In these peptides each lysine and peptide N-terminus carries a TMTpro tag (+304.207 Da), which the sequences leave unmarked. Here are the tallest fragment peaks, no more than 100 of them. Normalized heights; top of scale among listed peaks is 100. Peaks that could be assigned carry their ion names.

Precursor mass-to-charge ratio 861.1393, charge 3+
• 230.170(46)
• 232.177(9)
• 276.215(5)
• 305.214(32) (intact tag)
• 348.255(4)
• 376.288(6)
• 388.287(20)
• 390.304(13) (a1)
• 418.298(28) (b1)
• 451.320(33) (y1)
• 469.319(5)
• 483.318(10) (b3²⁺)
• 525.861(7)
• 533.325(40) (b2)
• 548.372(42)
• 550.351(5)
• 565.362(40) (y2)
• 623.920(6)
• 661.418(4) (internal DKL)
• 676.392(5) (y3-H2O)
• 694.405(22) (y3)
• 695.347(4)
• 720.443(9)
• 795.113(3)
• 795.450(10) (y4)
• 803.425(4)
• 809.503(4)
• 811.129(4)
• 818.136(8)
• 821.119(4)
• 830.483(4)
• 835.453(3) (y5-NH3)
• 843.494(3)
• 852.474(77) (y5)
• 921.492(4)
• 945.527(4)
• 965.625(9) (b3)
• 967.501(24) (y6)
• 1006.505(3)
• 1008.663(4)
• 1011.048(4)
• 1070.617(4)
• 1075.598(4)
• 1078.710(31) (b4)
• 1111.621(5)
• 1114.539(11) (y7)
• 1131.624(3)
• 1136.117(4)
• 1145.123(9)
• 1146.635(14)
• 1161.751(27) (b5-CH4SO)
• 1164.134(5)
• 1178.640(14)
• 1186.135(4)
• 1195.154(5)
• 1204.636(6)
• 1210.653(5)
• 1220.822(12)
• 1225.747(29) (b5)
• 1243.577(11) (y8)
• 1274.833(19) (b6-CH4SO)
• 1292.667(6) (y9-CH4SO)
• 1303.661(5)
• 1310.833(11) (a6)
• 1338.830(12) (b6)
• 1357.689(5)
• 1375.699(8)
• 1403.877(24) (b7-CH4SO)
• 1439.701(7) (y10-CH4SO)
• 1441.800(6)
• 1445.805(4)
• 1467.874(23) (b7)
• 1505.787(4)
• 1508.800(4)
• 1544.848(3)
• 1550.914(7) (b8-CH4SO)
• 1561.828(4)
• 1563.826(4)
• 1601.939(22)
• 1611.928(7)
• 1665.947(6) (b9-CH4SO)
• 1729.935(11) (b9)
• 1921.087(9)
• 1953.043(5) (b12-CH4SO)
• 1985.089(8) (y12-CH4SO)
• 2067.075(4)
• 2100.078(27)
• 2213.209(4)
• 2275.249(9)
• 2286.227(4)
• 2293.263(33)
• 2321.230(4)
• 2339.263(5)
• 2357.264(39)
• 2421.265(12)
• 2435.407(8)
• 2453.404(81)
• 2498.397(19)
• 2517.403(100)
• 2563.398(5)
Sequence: IDKLM[Oxidation]IEM[Oxidation]DGTENK 99%
Modified residues: oxidation on M5 and oxidation on M8
Molecular formula: C92[13C]21H192N20[15N]6O36S2
Theoretical neutral mass: 2580.3961 Da
Mass error: +0.0 ppm
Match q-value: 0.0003
Observed mass: 2580.396 Da
Order taken from the database: none

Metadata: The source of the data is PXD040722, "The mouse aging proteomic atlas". The sample under study is from Mus musculus. The sample: strain: C57BL/6J; genotype: wild type; mixed in run: ages 6, 15, 24 and 30 months. Proteolysis was carried out with trypsin. These spectra were measured on Orbitrap Fusion Lumos.